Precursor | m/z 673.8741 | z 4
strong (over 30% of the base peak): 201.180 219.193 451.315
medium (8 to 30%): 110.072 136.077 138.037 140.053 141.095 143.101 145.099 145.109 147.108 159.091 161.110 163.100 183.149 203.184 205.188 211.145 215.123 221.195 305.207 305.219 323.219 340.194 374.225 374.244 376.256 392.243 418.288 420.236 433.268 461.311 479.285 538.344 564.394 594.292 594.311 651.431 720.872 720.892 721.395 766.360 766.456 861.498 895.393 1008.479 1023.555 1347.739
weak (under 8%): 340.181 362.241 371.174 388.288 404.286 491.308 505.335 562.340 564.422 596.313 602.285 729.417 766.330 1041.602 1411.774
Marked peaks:
ion	m/z
y1 +K(+304.21)	451.315
y2 +L	564.394
y3 +S	651.431
y4 +D	766.456
y9³⁺	562.340
b1 +(+304.21)-S	392.243
b2 +S	479.285
b3 +N(+0.98)	594.311
b5 +GD	766.360
b6 +E	895.393
b7 +L	1008.479
b8²⁺ +K(+304.21)	720.892
y13-NH3²⁺	1041.602
int(PLEFD)	602.285
b8²⁺ iso1	721.395
Interpretation: (+304.21)-SSN(+0.98)GDELK(+304.21)PLEFDSLK(+304.21)
Posterior probability: 50%
Other possibilities: (+304.21)-SSN(+0.98)GDELK(+304.21)PIEFDSLK(+304.21) (confidence 50%)
Leucine and isoleucine cannot be told apart here.

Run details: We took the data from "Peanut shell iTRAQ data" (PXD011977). The sample was obtained from Arachis hypogaea. Conditions of this sample: run type: fraction series; material: shell; extract: high-pH reversed-phase peptide fraction; itraq channels: mixed treatment conditions. Proteolysis: trypsin. The spectra were recorded on TripleTOF 5600.